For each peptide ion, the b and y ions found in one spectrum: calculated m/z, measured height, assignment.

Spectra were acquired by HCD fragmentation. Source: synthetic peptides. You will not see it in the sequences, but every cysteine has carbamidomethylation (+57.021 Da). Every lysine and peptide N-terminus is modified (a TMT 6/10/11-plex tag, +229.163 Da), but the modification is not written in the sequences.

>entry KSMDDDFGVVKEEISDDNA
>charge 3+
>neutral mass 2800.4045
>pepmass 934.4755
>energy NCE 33
204.098 (10) [y2]; 294.218 (7) [b1²⁺];
319.125 (5) [y3]; 337.734 (5) [b2²⁺];
403.254 (7) [b3²⁺]; 460.767 (52) [b4²⁺];
518.281 (67) [b5²⁺]; 521.184 (2) [y5];
575.794 (100) [b6²⁺]; 587.428 (10) [b1];
649.329 (24) [b7²⁺]; 677.839 (71) [b8²⁺];
727.374 (45) [b9²⁺]; 776.908 (21) [b10²⁺];
920.528 (7) [b4]; 955.537 (17) [b11²⁺];
1020.058 (10) [b12²⁺]; 1035.554 (7) [b5];
1084.579 (29) [b13²⁺]; 1141.121 (12) [b14²⁺];
1150.581 (12) [b6]; 1242.151 (5) [b16²⁺];
1249.611 (12) [y9]; 1299.664 (12) [b17²⁺];
1348.679 (12) [y10]; 1354.671 (5) [b8]
END

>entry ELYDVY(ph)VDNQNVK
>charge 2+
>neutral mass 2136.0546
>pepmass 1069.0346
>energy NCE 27
359.213 (33) [b1]; 376.276 (100) [y1];
472.297 (45) [b2]; 475.344 (20) [y2];
589.387 (22) [y3]; 635.360 (40) [b3];
750.387 (85) [b4]; 831.489 (80) [y5];
849.456 (43) [b5]; 946.516 (28) [y6];
1191.554 (17) [b7]; 1288.614 (27) [y8];
1306.581 (54) [b8]; 1387.682 (54) [y9];
1502.709 (31) [y10]; 1665.772 (19) [y11];
1761.793 (20) [b12]
END

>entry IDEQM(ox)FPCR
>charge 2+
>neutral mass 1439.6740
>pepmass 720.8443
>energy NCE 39
175.119 (66) [y1]; 335.150 (6) [y2];
343.254 (43) [b1]; 432.202 (44) [y3];
458.281 (100) [b2]; 579.271 (26) [y4];
587.324 (49) [b3]; 715.382 (65) [b4];
854.365 (1) [y6]; 862.418 (10) [b5];
983.407 (3) [y7]; 1009.486 (3) [b6];
1098.434 (2) [y8]; 1266.570 (1) [b8]
END

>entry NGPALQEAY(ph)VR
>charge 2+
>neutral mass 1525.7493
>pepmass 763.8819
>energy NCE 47
175.119 (100) [y1]; 274.187 (16) [y2];
344.213 (71) [b1]; 401.235 (44) [b2];
498.287 (12) [b3]; 517.217 (8) [y3];
569.324 (78) [b4]; 588.254 (24) [y4];
682.409 (32) [b5]; 717.297 (4) [y5];
810.467 (14) [b6]; 939.510 (7) [b7];
958.439 (3) [y7]; 1010.547 (3) [b8];
1126.529 (2) [y9]; 1183.551 (2) [y10]
END

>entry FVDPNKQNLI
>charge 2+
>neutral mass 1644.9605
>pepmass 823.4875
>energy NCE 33
377.239 (18) [b1]; 476.307 (13) [b2];
580.347 (6) [b6²⁺]; 591.334 (100) [b3];
644.377 (11) [b7²⁺]; 701.398 (31) [b8²⁺];
757.940 (31) [b9²⁺]; 802.430 (2) [b5];
844.545 (4) [y5]; 958.588 (1) [y6];
1055.641 (65) [y7]; 1170.668 (8) [y8];
1269.736 (5) [y9]
END

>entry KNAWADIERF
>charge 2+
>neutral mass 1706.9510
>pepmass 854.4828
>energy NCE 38
166.086 (7) [y1]; 322.187 (29) [y2];
451.230 (5) [y3]; 515.316 (10) [b5²⁺];
564.314 (78) [y4]; 572.829 (100) [b6²⁺];
587.428 (21) [b1]; 629.371 (8) [b7²⁺];
679.341 (6) [y5]; 693.893 (12) [b8²⁺];
701.471 (12) [b2]; 750.378 (4) [y6];
771.943 (8) [b9²⁺]; 936.457 (5) [y7];
958.587 (7) [b4]; 1007.495 (6) [y8];
1029.625 (5) [b5]; 1121.537 (7) [y9];
1144.651 (38) [b6]; 1257.736 (4) [b7];
1386.778 (6) [b8]
END

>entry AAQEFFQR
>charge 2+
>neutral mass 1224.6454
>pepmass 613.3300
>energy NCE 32
175.119 (64) [y1]; 301.207 (32) [b1];
303.178 (7) [y2]; 372.244 (21) [b2];
450.246 (7) [y3]; 500.303 (27) [b3];
597.314 (45) [y4]; 629.346 (100) [b4];
726.357 (10) [y5]; 776.414 (84) [b5];
854.416 (16) [y6]; 923.482 (43) [b6];
925.453 (41) [y7]; 1051.541 (29) [b7]
END

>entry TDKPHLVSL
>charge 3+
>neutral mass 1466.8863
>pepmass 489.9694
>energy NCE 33
110.071 (5) [imm. H]; 132.102 (4) [y1];
219.134 (9) [y2]; 402.255 (16) [b3²⁺];
450.781 (15) [b4²⁺]; 519.311 (100) [b5²⁺];
575.853 (22) [b6²⁺]; 625.387 (6) [b7²⁺];
668.903 (1) [b8²⁺]
END

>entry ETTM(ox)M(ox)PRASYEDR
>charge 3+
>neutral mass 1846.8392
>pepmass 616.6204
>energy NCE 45
175.119 (100) [y1]; 290.146 (52) [y2];
359.213 (21) [b1]; 419.188 (6) [y3];
448.715 (2) [y7²⁺]; 460.260 (19) [b2];
497.241 (18) [y8²⁺]; 561.308 (27) [b3];
582.252 (11) [y4]; 590.289 (4) [b8²⁺];
669.284 (16) [y5]; 708.344 (4) [b4];
740.321 (32) [y6]; 837.371 (4) [b12²⁺];
1388.593 (3) [y11]
END

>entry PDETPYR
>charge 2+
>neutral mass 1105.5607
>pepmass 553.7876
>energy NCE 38
175.119 (100) [y1]; 435.235 (12) [y3];
442.250 (54) [b2]; 536.283 (39) [y4];
571.292 (35) [b3]; 665.325 (53) [y5];
672.340 (72) [b4]
END

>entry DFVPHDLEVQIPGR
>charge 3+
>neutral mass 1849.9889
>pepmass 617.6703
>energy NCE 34
175.119 (6) [y1]; 232.140 (1) [y2];
329.193 (24) [y3]; 345.197 (6) [b1];
399.727 (5) [y7²⁺]; 413.226 (24) [b5²⁺];
442.277 (11) [y4]; 470.740 (97) [b6²⁺];
492.266 (26) [b2]; 513.783 (3) [y9²⁺];
527.282 (23) [b7²⁺]; 570.336 (24) [y5];
582.312 (5) [y10²⁺]; 591.334 (100) [b3];
591.803 (46) [b8²⁺]; 630.838 (8) [y11²⁺];
641.337 (12) [b9²⁺]; 669.404 (30) [y6];
688.387 (6) [b4]; 705.367 (10) [b10²⁺];
761.909 (2) [b11²⁺]; 798.447 (26) [y7];
810.435 (4) [b12²⁺]; 825.446 (2) [b5];
911.531 (20) [y8]; 1026.558 (24) [y9];
1163.617 (4) [y10]; 1260.670 (1) [y11]
END

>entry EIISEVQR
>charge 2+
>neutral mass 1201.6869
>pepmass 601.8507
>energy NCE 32
175.119 (100) [y1]; 303.178 (8) [y2];
359.213 (68) [b1]; 402.246 (58) [y3];
472.297 (44) [b2]; 531.289 (4) [y4];
585.381 (41) [b3]; 618.321 (20) [y5];
672.413 (23) [b4]; 731.405 (26) [y6];
801.456 (77) [b5]; 844.489 (31) [y7];
900.524 (34) [b6]; 1028.583 (20) [b7]
END

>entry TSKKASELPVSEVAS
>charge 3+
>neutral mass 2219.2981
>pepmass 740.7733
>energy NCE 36
106.050 (14) [y1]; 177.087 (37) [y2];
276.155 (5) [y3]; 331.218 (5) [b1];
566.886 (5) [b4²⁺]; 602.405 (7) [b5²⁺];
645.921 (9) [b6²⁺]; 710.442 (74) [b7²⁺];
766.984 (100) [b8²⁺]; 815.511 (14) [b9²⁺];
865.045 (40) [b10²⁺]; 908.561 (33) [b11²⁺];
973.082 (91) [b12²⁺]; 1022.617 (7) [b13²⁺]
END

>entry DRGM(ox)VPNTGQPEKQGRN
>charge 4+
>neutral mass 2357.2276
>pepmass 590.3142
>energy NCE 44
133.061 (12) [y1]; 251.153 (50) [b2²⁺];
279.664 (36) [b3²⁺]; 345.197 (54) [b1];
346.183 (27) [y3]; 353.181 (29) [b4²⁺];
402.715 (32) [b5²⁺]; 416.254 (39) [y5²⁺];
451.242 (11) [b6²⁺]; 474.242 (23) [y4];
480.775 (11) [y6²⁺]; 508.263 (45) [b7²⁺];
518.944 (5) [y12³⁺]; 529.301 (100) [y7²⁺];
558.787 (9) [b8²⁺]; 587.298 (29) [b9²⁺];
593.331 (16) [y8²⁺]; 621.841 (48) [y9²⁺];
651.327 (21) [b10²⁺]; 672.365 (46) [y10²⁺];
729.387 (38) [y11²⁺]; 777.913 (54) [y12²⁺];
901.476 (16) [b6]; 1057.595 (38) [y7]
END